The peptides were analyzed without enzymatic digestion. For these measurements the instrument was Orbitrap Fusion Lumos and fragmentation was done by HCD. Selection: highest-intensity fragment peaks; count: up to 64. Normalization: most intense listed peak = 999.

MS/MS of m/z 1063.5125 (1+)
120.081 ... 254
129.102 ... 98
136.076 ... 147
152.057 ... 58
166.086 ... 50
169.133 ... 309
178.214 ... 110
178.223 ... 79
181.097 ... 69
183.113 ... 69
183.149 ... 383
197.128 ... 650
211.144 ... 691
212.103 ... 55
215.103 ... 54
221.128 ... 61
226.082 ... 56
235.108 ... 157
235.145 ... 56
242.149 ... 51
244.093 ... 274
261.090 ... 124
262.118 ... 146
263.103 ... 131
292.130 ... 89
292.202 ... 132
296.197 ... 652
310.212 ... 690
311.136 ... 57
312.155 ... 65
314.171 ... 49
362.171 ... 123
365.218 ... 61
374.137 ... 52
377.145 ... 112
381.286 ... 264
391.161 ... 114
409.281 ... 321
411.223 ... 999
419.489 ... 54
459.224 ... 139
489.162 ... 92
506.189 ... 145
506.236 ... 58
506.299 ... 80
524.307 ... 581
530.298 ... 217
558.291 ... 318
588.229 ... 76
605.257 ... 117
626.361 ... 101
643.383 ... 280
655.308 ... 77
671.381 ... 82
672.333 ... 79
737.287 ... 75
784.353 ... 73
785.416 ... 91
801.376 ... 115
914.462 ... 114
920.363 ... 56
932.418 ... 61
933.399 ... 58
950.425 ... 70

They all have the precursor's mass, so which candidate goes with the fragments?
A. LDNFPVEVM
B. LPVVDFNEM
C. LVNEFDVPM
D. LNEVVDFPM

Final answer: B, LPVVDFNEM.

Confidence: confident, 99%
Fragment matches: 120.081 is imm F | 183.149 is a2 | 211.144 is b2 | 261.090 is y2-18 | 296.197 is internal PVV | 310.212 is b3 | 314.171 is internal VVD | 362.171 is internal VDF | 377.145 is internal DFN | 381.286 is a4 | 391.161 is internal FNE | 409.281 is b4 | 411.223 is internal PVVD | 506.189 is internal DFNE | 506.299 is b5-18 | 524.307 is b5 | 558.291 is internal PVVDF | 643.383 is a6 | 671.381 is b6 | 672.333 is internal PVVDFN | 737.287 is y6-17 | 785.416 is b7 | 914.462 is b8 | 932.418 is y8-18 | 933.399 is y8-17 | 950.425 is y8